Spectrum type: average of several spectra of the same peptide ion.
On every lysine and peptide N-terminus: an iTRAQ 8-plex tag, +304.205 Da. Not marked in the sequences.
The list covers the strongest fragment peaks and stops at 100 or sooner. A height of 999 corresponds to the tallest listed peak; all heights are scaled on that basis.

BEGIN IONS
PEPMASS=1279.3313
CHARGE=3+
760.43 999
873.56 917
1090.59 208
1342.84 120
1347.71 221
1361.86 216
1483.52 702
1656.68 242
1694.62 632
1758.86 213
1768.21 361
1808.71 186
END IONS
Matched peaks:
y(6)	1361.86
y(14) 2+	1090.59
b(4)	760.43
b(5) +I	873.56
b(9)	1342.84
b(13)	1656.68
Best hit: NPEDIPWGEAGADFVVESTGVFTDKDK (confidence 0.60)

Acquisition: Source organism: Arabidopsis thaliana. Ions fragmented via CID. Expect fragment mass errors of up to 0.5 m/z.